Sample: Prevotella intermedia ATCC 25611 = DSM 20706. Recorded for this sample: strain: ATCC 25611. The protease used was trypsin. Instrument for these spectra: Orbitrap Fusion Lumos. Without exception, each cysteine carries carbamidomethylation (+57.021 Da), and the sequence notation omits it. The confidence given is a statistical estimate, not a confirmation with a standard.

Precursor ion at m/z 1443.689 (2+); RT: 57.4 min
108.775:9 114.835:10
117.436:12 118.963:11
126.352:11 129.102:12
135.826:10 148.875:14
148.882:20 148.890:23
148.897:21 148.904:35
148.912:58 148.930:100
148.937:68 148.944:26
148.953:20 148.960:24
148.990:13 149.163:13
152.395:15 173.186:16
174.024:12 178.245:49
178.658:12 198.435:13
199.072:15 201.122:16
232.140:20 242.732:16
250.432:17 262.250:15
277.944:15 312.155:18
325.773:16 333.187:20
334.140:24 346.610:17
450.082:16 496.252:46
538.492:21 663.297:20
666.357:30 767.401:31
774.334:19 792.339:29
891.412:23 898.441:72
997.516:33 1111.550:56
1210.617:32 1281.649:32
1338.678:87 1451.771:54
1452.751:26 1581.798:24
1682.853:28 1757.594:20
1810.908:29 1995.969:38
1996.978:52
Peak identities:
199.072 → b2-H2O
201.122 → int(SL)
232.140 → y2
312.155 → b3-H2O
333.187 → y3
334.140 → int(EGF)
496.252 → y4
663.297 → b6
666.357 → y6
767.401 → y7
774.334 → b7-H2O
792.339 → b7
891.412 → b8
898.441 → y8
997.516 → y9
1111.550 → y10
1210.617 → y11
1281.649 → y12
1338.678 → y13
1451.771 → y14
1810.908 → y17
1995.969 → y19
1996.978 → y19 iso1
Assignment: ESLEGFEVGQETELGAVNVMTGIYTGR (prob. 99%)
Modified residues: none
Molecular formula: C124H196N32O45S
Monoisotopic mass: 2885.3753 Da
Matched intensity: 48%
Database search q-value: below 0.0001
Species: Prevotella intermedia